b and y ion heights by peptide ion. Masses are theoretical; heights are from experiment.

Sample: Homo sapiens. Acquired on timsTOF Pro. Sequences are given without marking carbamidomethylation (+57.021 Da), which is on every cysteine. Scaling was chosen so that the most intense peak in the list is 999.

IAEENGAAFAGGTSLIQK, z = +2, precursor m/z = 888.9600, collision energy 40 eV
314.171	626	b(3)
388.255	746	y(3)
501.340	546	y(4)
588.372	646	y(5)
689.419	466	y(6)
746.441	333	y(7)
803.462	999	y(8)
874.499	393	y(9)
1021.568	593	y(10)
1031.479	453	b(11)
1092.605	166	y(11)
1163.642	426	y(12)
1276.580	346	b(14)

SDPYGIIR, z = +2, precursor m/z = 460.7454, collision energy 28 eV
288.203	252	y(2)
401.287	154	y(3)
458.309	350	y(4)
520.204	151	b(5)
621.372	999	y(5)
718.425	340	y(6)
833.452	115	y(7)

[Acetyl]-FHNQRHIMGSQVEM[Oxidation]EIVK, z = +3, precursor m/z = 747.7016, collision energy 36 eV
327.145	735	b(2)
441.188	977	b(3)
488.249	808	b(7)^2
496.260	911	y(8)^2
568.287	999	y(10)^2
625.796	962	b(10)^2
725.348	536	b(5)
991.513	426	y(8)
1078.545	823	y(9)
1106.531	367	b(8)
1135.566	426	y(10)

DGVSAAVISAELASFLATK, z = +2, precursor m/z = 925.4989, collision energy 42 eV
319.198	461	y(3)
430.193	668	b(5)
432.282	284	y(4)
501.230	455	b(6)
579.350	449	y(5)
600.299	845	b(7)
666.382	639	y(6)
713.383	721	b(8)
737.419	573	y(7)
800.415	556	b(9)
850.503	154	y(8)
871.452	254	b(10)
979.546	999	y(9)
1000.495	709	b(11)
1050.583	650	y(10)
1137.615	467	y(11)
1184.616	532	b(13)
1250.699	603	y(12)
1349.767	408	y(13)
1420.805	325	y(14)

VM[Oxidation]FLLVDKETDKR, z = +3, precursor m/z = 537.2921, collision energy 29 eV
247.111	799	b(2)
303.214	930	y(2)
446.230	999	y(7)^2
552.306	991	y(9)^2
608.848	960	y(10)^2
620.348	484	b(5)
648.331	999	y(5)
682.383	661	y(11)^2
755.900	154	y(12)^2
776.426	868	y(6)
891.453	346	y(7)
990.521	323	y(8)
1103.605	85	y(9)
1216.690	699	y(10)

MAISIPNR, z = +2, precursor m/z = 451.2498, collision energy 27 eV
289.162	938	y(2)
386.215	684	y(3)
499.299	513	y(4)
586.331	999	y(5)
699.415	869	y(6)
770.452	595	y(7)

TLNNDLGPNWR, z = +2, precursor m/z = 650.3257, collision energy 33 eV
443.225	327	b(4)
558.252	482	b(5)
572.294	999	y(4)
629.315	884	y(5)
671.336	144	b(6)
742.399	959	y(6)
857.426	235	y(7)
971.469	436	y(8)
1085.512	562	y(9)